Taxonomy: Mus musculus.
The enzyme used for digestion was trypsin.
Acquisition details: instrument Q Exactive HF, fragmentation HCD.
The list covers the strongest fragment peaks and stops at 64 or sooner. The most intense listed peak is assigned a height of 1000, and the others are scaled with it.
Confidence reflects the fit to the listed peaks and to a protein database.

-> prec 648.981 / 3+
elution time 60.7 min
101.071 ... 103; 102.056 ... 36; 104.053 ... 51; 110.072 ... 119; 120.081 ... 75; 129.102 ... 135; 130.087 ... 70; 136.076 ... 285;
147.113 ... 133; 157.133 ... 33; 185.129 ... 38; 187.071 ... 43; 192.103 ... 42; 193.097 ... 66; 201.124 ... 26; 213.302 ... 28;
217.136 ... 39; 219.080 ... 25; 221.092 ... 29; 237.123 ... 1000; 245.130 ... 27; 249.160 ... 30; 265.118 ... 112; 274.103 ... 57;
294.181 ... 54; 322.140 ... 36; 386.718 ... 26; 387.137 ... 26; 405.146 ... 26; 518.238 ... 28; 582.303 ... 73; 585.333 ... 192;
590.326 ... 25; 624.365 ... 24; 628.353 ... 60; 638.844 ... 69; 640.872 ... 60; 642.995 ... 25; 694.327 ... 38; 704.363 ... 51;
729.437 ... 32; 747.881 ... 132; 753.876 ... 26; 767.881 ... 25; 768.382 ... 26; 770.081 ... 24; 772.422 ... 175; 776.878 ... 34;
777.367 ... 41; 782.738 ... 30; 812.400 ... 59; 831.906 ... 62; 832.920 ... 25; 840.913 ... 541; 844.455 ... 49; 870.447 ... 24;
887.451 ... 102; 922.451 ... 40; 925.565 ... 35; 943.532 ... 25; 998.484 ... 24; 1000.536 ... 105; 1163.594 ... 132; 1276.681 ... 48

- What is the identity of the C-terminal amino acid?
  Lysine [K].

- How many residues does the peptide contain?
  16 residues long.

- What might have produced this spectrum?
  TYGESMLYLDGQRHFK
Conf.: 0.99

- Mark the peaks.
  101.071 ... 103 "immonium Q"; 102.056 ... 36 "immonium E"; 104.053 ... 51 "immonium M"; 110.072 ... 119 "immonium H"; 120.081 ... 75 "immonium F"; 129.102 ... 135 "y(1)-H2O"; 130.087 ... 70 "y(1)-NH3"; 136.076 ... 285 "immonium Y";
147.113 ... 133 "y(1)"; 157.133 ... 33 "unassigned"; 185.129 ... 38 "unassigned"; 187.071 ... 43 "internal-GE"; 192.103 ... 42 "unassigned"; 193.097 ... 66 "internal-YG-CO"; 201.124 ... 26 "unassigned"; 213.302 ... 28 "unassigned";
217.136 ... 39 "unassigned"; 219.080 ... 25 "internal-SM"; 221.092 ... 29 "internal-YG"; 237.123 ... 1000 "a(2)"; 245.130 ... 27 "unassigned"; 249.160 ... 30 "unassigned"; 265.118 ... 112 "b(2)"; 274.103 ... 57 "internal-GES";
294.181 ... 54 "y(2)"; 322.140 ... 36 "b(3)"; 386.718 ... 26 "y(6) 2+"; 387.137 ... 26 "unassigned"; 405.146 ... 26 "internal-GESM"; 518.238 ... 28 "unassigned"; 582.303 ... 73 "y(9) 2+"; 585.333 ... 192 "unassigned";
590.326 ... 25 "unassigned"; 624.365 ... 24 "unassigned"; 628.353 ... 60 "unassigned"; 638.844 ... 69 "y(10) 2+"; 640.872 ... 60 "unassigned"; 642.995 ... 25 "unassigned"; 694.327 ... 38 "unassigned"; 704.363 ... 51 "y(11) 2+";
729.437 ... 32 "unassigned"; 747.881 ... 132 "y(12) 2+"; 753.876 ... 26 "unassigned"; 767.881 ... 25 "unassigned"; 768.382 ... 26 "unassigned"; 770.081 ... 24 "unassigned"; 772.422 ... 175 "y(6)"; 776.878 ... 34 "unassigned";
777.367 ... 41 "unassigned"; 782.738 ... 30 "unassigned"; 812.400 ... 59 "y(13) 2+"; 831.906 ... 62 "y(14)-H2O 2+"; 832.920 ... 25 "unassigned"; 840.913 ... 541 "y(14) 2+"; 844.455 ... 49 "unassigned"; 870.447 ... 24 "unassigned";
887.451 ... 102 "y(7)"; 922.451 ... 40 "y(15) 2+"; 925.565 ... 35 "unassigned"; 943.532 ... 25 "unassigned"; 998.484 ... 24 "unassigned"; 1000.536 ... 105 "y(8)"; 1163.594 ... 132 "y(9)"; 1276.681 ... 48 "y(10)"